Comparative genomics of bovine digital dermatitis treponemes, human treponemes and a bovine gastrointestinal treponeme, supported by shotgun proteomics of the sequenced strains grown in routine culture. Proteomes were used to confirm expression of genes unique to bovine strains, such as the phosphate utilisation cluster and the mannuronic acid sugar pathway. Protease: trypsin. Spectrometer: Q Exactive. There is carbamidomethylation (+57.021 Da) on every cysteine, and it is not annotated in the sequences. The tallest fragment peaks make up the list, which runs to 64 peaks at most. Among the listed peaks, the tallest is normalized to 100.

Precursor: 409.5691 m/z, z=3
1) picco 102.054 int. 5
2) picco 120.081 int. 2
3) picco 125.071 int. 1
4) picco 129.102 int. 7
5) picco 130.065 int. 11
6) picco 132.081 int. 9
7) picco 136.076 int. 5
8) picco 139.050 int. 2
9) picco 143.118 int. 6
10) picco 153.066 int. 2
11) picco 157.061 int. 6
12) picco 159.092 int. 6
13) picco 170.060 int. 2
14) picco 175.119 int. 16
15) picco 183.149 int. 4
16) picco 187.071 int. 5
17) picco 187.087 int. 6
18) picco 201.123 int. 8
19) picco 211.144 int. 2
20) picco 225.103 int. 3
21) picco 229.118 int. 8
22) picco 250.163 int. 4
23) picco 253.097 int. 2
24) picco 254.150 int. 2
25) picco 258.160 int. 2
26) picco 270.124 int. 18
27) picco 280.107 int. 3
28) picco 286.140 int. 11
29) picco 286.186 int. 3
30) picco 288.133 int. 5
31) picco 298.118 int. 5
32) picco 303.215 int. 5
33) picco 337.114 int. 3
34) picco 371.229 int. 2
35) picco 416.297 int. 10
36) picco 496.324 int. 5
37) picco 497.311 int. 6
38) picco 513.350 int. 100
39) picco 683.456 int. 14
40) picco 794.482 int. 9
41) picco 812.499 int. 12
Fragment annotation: y1 (175.12), y2 (303.22), y3 (416.30), y4 (513.35), y6 (683.46), y7 (812.50), y2-NH3 (286.19), y4-NH3 (496.32), y7-H2O (794.48), b2-H2O (298.12), a1 (102.05), a2 (288.13), int. IP-CO (183.15), int. EG (187.07), int. VE-CO (201.12), int. IP (211.14), int. VE (229.12), int. VEG (286.14), immonium W (159.09)
Interpretation: EWVEGIPLKR
ID confidence: confident, 99%
Chemical formula: C57H91N15O15
Calculated monoisotopic mass: 1225.6819 Da
Error: +2.9 ppm
Intensity explained: 69%
Cleavages seen: 6 of 9
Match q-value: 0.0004
Protein match: 3-oxoacyl-[acyl-carrier-protein] reductase (TPE_2030, S6A8V8)
Order not shown by the fragments: E1-V3, G5-I6